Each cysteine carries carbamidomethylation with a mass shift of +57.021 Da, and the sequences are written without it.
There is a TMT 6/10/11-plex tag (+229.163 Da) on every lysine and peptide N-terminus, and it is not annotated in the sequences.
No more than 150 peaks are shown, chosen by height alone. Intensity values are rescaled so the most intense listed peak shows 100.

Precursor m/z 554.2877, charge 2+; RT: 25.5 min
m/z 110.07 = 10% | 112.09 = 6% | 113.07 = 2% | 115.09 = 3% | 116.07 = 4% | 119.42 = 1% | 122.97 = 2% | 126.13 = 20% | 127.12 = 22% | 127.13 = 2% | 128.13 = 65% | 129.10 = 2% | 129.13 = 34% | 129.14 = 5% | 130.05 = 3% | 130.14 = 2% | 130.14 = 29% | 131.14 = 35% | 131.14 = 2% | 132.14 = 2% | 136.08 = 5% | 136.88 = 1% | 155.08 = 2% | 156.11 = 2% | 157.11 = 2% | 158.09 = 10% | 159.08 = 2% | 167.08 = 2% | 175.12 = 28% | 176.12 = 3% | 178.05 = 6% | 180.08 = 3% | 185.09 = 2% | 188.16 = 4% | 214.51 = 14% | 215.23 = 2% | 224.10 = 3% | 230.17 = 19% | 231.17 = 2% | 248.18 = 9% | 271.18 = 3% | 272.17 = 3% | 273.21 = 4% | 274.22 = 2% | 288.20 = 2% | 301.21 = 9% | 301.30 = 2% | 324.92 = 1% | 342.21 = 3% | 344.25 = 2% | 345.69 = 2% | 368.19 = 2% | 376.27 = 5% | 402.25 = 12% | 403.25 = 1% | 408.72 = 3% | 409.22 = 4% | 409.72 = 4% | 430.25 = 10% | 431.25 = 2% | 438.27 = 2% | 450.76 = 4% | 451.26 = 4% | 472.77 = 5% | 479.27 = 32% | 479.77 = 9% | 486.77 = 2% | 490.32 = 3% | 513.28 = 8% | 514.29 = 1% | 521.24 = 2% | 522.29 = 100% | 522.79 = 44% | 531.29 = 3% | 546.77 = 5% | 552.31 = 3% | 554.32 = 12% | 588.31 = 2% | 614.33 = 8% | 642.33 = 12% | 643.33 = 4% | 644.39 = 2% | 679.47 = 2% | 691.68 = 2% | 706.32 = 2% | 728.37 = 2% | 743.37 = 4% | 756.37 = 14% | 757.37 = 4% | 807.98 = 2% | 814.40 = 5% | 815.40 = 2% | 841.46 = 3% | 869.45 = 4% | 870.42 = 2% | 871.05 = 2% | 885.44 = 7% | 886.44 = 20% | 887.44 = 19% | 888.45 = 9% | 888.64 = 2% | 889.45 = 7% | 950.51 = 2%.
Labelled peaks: 175.12 is y1+ +R; 288.20 is y2+ +L; 402.25 is y3+ +N; 531.29 is y4+ +E; 301.21 is b1+ +A; 430.25 is b2+ +E; 706.32 is b4+ +M(+15.99)E; 157.11 is y1-H2O+; 158.09 is y1-NH3+; 271.18 is y2-NH3+; 614.33 is y5-CH4SO+; 743.37 is y6-CH4SO+; 513.28 is b3-CH4SO+; 642.33 is b4-CH4SO+; 756.37 is b5-CH4SO+; 869.45 is b6-CH4SO+; 273.21 is a1+; 522.29 is precursor-CH4SO++; 112.09 is imm R-NH3; 230.17 is cleaved tag; 126.13 is reporter ion; 127.12 is reporter ion; 127.13 is reporter ion; 128.13 is reporter ion; 129.13 is reporter ion; 129.14 is reporter ion; 130.14 is reporter ion; 130.14 is reporter ion; 131.14 is reporter ion; 131.14 is reporter ion; 132.14 is reporter ion isotope; 176.12 is y1+ isotope; 231.17 is cleaved tag isotope; 403.25 is y3+ isotope; 431.25 is b2+ isotope; 514.29 is b3-CH4SO+ isotope; 522.79 is precursor-CH4SO++ isotope; 643.33 is b4-CH4SO+ isotope; 757.37 is b5-CH4SO+ isotope
Hits: {"AEM(+15.99)ENLR": "high, 99%"}
Mods: oxidation on M3
Chemical formula: C42[13C]4H79N12[15N]O16S
Calculated mass: 1106.5593 Da
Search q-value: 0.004
Neutral mass: 1106.561 Da
Order taken from the database: none

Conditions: Digested with trypsin.